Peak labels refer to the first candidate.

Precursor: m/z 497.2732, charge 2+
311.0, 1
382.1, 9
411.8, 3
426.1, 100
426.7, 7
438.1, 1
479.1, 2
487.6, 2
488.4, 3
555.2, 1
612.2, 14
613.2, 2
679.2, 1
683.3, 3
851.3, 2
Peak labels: y6+ = 612.2, y7+ +A = 683.3, y9++ +PA = 426.1, b4+ = 311.0, b5+ +A = 382.1, b8+ +PAE = 679.2, precursor-H2O++ = 488.4, y6+ M+1 = 613.2
Peptide matches:
1. AAPAAPAEPAK, 99%
Modifications: none
Calculated mass: 992.5291 Da
Intensity explained: 88%
Bonds covered: 4 of 10
Neutral mass: 992.532 Da
Cleavage: one end was not made by the enzyme

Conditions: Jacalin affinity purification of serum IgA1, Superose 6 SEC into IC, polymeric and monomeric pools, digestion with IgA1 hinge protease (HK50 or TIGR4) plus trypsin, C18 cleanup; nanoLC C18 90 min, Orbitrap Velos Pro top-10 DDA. The sample: organism: Homo sapiens; material: blood serum; extract: polymeric IgA1 fraction. Peptides were generated by digestion with trypsin. The measurements were made on LTQ Orbitrap Velos. MS2 resolution: low (0.5 m/z tolerance).